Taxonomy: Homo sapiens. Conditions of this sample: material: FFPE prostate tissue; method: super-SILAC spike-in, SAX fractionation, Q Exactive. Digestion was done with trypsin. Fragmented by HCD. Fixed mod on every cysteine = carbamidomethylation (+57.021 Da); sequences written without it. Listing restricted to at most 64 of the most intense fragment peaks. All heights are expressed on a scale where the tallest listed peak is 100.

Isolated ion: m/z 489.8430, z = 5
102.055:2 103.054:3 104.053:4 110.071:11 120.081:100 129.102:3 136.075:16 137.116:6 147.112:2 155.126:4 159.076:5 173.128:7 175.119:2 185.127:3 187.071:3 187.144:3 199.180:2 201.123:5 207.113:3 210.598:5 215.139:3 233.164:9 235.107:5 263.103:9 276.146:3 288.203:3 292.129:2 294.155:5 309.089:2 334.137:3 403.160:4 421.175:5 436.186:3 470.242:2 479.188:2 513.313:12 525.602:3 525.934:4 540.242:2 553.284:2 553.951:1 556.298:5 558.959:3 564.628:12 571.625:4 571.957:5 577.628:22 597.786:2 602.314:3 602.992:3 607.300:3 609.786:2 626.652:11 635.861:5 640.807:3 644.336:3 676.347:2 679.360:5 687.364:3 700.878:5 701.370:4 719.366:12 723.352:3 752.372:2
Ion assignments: 104.053 -> immonium M, 110.071 -> immonium H, 120.081 -> immonium F, 159.076 -> internal AS, 175.119 -> y1, 187.071 -> internal DA, 235.107 -> a2, 263.103 -> b2, 288.203 -> y2, 294.155 -> internal GVH, 334.137 -> b3, 403.160 -> b4-H2O, 421.175 -> b4, 513.313 -> y4, 525.602 -> y13+++, 525.934 -> y13+++ M+1, 577.628 -> y15+++, 597.786 -> y10-H2O++, 626.652 -> y16+++, 687.364 -> y12-CH4SO++, 719.366 -> y12++
Candidates:
1. FDASFFGVHPKQAHTM[Oxidation]DPQLR, 0.99
PTMs: oxidation on M16 | Formula: C110H161N31O31S | Monoisotopic mass: 2444.1695 Da | Precursor mass error: +3.7 ppm | Matched intensity: 58% | Bond coverage: 10 of 20 | Protein: Fatty acid synthase (FASN, P49327) | Precursor neutral mass: 2444.179 Da